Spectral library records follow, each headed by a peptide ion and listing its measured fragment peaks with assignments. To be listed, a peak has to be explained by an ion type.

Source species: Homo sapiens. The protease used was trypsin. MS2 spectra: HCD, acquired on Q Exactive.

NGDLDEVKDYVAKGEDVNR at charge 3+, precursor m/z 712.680
102.055=19.3(imm. E) 136.076=74.9(imm. Y) 144.077=10.4(a2) 172.072=51.9(b2) 175.119=31.4(y1)
270.070=10.3(b3-NH3) 287.098=50.6(b3) 315.166=9.6(int. KGE) 388.230=39.8(y3) 409.211=19.0(y7^2)
444.731=16.2(y8^2) 503.257=13.2(y4) 575.798=14.0(y10^2) 617.311=12.7(y16^3) 632.306=8.4(y5)
633.307=10.4(y11^2) 674.662=14.0(y18^3) 689.322=100.0(y6) 697.361=28.0(y12^2) 746.886=10.0(y13^2)
747.389=13.6(y13^2 isotope) 811.407=11.4(y14^2) 817.422=36.4(y7) 860.421=9.1(y15-NH3^2) 868.919=26.9(y15^2)
888.452=48.4(y8) 925.468=22.3(y16^2) 986.437=9.5(b9) 987.509=17.3(y9) 1265.607=17.4(y11)
Reliability: 99%

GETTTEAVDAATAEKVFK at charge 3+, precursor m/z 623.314
102.055=61.0(imm. E) 120.081=54.7(imm. F) 129.102=96.4(y1-H2O) 130.086=48.5(y1-NH3) 147.113=53.8(y1)
159.076=100.0(a2) 187.071=89.5(b2) 270.107=24.1(b3-H2O) 286.140=24.1(int. AVD) 288.120=15.8(b3)
294.181=33.9(y2) 302.134=33.6(int. TEA) 415.179=13.8(int. EAVD) 521.341=16.3(y4) 625.349=19.8(y12^2)
650.389=16.6(y5) 672.287=15.2(b7-H2O) 689.861=18.2(y13^2) 721.424=22.0(y6) 740.386=13.0(y14^2)
822.466=39.6(y7) 893.506=41.7(y8) 964.539=30.6(y9) 1079.569=42.9(y10) 1178.620=19.3(y11)
Reliability: 99%